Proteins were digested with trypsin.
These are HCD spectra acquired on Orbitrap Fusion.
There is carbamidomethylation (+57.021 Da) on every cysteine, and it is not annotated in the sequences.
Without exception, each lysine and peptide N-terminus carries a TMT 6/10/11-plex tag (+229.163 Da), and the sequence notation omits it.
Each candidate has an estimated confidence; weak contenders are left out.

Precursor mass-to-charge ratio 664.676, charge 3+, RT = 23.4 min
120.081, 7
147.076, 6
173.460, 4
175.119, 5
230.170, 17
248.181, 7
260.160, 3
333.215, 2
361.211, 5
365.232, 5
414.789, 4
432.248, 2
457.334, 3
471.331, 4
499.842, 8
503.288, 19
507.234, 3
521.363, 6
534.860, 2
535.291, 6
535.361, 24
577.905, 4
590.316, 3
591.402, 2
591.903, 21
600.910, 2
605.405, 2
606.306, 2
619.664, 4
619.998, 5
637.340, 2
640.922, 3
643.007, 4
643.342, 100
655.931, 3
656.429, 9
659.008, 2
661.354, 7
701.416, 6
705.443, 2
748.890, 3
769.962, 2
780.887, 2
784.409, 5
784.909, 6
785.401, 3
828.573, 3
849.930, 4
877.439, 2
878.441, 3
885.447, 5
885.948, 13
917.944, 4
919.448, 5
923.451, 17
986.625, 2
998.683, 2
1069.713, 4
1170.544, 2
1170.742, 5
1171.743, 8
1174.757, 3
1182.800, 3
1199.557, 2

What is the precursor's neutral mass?
1991.006 Da, which is the difference m/z − 1.00728 multiplied by 3.

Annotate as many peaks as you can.
175.12 (y1) | 535.29 (y6++) | 780.89 (y11++) | 361.21 (b1) | 432.25 (b2) | 590.32 (b4) | 661.35 (b5) | 923.45 (b7) | 1199.56 (b9) | 503.29 (y6-CH4SO++) | 748.89 (y11-CH4SO++) | 643.34 (b5-H2O) | 333.22 (a1) | 120.08 (immonium F) | 230.17 (whole tag)

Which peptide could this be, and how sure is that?
MAGTAFDFENM(ox)KR
Estimated confidence: 99%
Probable co-eluting peptide: LKQIGALQ (2+, m/z 664.94): 147.08 (y1) | 260.16 (y2) | 828.57 (b3) | 986.63 (y7) | 998.68 (b5) | 1069.71 (b6) | 1182.80 (b7)